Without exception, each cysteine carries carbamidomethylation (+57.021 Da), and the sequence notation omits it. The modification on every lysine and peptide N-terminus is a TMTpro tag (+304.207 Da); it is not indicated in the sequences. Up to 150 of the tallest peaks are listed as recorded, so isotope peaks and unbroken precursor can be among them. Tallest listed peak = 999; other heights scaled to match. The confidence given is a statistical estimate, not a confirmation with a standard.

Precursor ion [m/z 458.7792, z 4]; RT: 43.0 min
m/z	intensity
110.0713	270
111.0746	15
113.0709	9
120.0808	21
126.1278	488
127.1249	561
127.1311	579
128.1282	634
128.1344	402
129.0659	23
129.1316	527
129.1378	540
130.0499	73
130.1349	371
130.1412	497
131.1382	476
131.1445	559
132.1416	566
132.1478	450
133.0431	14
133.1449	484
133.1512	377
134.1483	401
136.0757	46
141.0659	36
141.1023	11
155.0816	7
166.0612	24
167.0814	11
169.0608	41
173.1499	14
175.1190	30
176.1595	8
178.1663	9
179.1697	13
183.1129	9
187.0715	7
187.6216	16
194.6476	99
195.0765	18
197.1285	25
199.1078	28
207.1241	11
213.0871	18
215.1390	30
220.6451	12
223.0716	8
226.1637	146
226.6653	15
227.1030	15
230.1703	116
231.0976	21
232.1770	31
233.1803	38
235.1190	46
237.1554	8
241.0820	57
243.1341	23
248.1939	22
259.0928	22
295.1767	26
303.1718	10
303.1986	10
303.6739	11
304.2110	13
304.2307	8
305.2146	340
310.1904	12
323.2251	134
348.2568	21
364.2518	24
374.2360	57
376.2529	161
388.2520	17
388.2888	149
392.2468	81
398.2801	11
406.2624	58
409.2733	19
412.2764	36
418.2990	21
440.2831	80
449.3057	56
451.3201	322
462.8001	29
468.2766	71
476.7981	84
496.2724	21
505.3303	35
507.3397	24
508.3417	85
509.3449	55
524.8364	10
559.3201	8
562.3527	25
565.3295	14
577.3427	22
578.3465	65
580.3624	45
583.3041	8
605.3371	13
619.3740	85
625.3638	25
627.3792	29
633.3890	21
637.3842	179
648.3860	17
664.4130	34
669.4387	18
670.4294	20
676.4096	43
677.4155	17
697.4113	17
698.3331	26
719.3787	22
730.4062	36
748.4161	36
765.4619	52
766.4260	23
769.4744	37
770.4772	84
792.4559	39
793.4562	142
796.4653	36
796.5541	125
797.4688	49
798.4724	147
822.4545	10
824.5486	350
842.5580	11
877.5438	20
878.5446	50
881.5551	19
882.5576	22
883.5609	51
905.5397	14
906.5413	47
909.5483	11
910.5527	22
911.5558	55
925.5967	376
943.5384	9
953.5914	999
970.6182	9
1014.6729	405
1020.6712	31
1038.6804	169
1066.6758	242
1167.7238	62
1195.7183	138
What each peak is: 126.1278 [reporter ion], 127.1249 [reporter ion], 127.1311 [reporter ion], 128.1282 [reporter ion], 128.1344 [reporter ion], 129.1316 [reporter ion], 129.1378 [reporter ion], 130.1349 [reporter ion], 130.1412 [reporter ion], 131.1382 [reporter ion], 131.1445 [reporter ion], 132.1416 [reporter ion], 132.1478 [reporter ion], 133.1449 [reporter ion], 133.1512 [reporter ion], 134.1483 [reporter ion], 169.0608 [internal EG-18], 187.0715 [internal EG], 215.1390 [internal EL-28], 226.1637 [y1^2+], 226.6653 [y1^2+ isotope], 231.0976 [internal EE-28], 241.0820 [internal EE-18], 243.1341 [internal EL], 259.0928 [internal EE], 305.2146 [cleaved tag], 310.1904 [y3-18^2+], 364.2518 [a1], 392.2468 [b1], 451.3201 [y1], 496.2724 [y6-17^2+], 508.3417 [y2], 509.3449 [y2 isotope], 524.8364 [b4-18^2+], 562.3527 [internal KE], 619.3740 [y3-18], 637.3842 [y3], 748.4161 [y4-18], 766.4260 [y4], 796.5541 [a2], 824.5486 [b2], 925.5967 [a3], 953.5914 [b3], 1038.6804 [a4], 1066.6758 [b4], 1167.7238 [a5], 1195.7183 [b5]
Assignment: SKELEEGK
Match confidence: confident, 99%
Next best: none close
Modified residues: only the fixed ones
Molecular formula: C62[13C]21H141N13[15N]6O25
Calculated monoisotopic mass: 1831.0873 Da
Error: +0.2 ppm
Share of listed intensity explained: 74%
Bond coverage: 7 of 7
Source protein: Neural cell adhesion molecule 2 (Ncam2, Q6RKB3)
Species: Rattus norvegicus
Measured neutral mass: 1831.088 Da

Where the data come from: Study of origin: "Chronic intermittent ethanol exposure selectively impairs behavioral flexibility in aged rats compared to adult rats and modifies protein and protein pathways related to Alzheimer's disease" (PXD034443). The analysed material came from Rattus norvegicus. Sample conditions: material: hippocampus; time: young adult (8 weeks old at start); tmt mix: ethanol gavage and water gavage rats; fraction: 1. Enzyme used for proteolysis: trypsin. The measurements were made on Q Exactive HF.